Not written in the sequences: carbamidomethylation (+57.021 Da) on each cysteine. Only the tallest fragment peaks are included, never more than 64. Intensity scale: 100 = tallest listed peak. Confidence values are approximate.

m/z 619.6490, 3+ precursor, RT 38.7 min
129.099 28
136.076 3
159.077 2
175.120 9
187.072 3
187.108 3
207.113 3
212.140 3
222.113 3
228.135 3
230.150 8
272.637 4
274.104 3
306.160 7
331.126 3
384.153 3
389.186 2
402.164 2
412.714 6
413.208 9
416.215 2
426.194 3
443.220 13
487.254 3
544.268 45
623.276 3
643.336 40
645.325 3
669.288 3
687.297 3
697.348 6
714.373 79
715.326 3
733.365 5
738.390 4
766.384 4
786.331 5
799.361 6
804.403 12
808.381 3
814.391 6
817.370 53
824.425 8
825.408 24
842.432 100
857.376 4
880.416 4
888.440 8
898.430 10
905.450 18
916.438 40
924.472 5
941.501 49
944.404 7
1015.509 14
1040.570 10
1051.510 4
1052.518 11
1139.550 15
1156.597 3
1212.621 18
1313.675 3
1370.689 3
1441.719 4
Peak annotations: 175.120 [y1], 306.160 [y2], 443.220 [y3], 222.113 [y3(2+)], 643.336 [y5], 714.373 [y6], 842.432 [y7], 941.501 [y8], 1040.570 [y9], 1212.621 [y11], 1370.689 [y13], 1441.719 [y14], 230.150 [b2], 416.215 [b4], 487.254 [b5], 645.325 [b7], 817.370 [b9], 916.438 [b10], 1015.509 [b11], 1313.675 [b14], 426.194 [y3-NH3], 697.348 [y6-NH3], 824.425 [y7-H2O], 825.408 [y7-NH3], 412.714 [y7-H2O(2+)], 413.208 [y7-NH3(2+)], 924.472 [y8-NH3], 212.140 [b2-H2O], 799.361 [b9-H2O], 898.430 [b10-H2O], 888.440 [a10], 159.077 [GT internal], 187.072 [GE internal], 228.135 [VQ internal], 274.104 [TGD internal], 331.126 [GTGD internal]
Peptide candidates:
1. TKGEAGTGDVVQAVTHMR: 0.95
Modified residues: none | Molecular formula: C76H129N25O27S | Precursor error: +2.2 ppm | Backbone bonds with an ion: 13 of 17 | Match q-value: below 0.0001 | Protein match: Pyridoxal 5'-phosphate synthase subunit PdxS (pdxS, A0A0B7GZH6) | Position in protein: 142-159
Likely co-fragmented peptide: KTHNEGVFSAYTDEMK/3 at m/z 619.62, with 623.276 [y5], 766.384 [b7], 786.331 [y6], 857.376 [y7], 944.404 [y8]

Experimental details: Conditions of this sample: organism: Treponema phagedenis; material: cell pellet. Enzyme: trypsin. MS used: Q Exactive.